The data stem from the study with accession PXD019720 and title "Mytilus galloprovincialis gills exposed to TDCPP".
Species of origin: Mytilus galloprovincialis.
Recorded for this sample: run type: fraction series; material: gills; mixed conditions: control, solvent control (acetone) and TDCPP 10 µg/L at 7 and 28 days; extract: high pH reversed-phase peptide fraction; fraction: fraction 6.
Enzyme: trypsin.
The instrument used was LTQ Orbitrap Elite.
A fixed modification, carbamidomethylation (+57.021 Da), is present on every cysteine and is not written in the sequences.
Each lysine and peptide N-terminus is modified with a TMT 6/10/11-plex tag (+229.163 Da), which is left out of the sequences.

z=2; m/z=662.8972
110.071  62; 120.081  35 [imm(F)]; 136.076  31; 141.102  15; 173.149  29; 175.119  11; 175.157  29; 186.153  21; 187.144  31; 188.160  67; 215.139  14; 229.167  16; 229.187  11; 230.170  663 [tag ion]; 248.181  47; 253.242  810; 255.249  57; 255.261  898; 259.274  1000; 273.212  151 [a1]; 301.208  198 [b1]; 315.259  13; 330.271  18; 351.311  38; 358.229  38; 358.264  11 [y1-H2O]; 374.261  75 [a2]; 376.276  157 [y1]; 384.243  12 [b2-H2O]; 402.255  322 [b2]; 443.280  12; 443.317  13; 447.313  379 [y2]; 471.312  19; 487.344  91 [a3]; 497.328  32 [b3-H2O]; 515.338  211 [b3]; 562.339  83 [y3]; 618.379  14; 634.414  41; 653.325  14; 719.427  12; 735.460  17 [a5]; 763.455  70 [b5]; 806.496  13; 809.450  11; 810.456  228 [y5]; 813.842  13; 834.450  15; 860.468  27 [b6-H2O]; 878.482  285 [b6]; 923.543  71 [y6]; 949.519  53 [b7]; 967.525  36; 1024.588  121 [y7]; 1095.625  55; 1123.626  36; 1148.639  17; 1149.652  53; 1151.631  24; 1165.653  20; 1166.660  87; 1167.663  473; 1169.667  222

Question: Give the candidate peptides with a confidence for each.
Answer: ATIFTDAK 0.99

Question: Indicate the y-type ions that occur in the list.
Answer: y1, y2, y3, y5, y6 and y7.

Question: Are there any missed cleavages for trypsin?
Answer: No missed sites.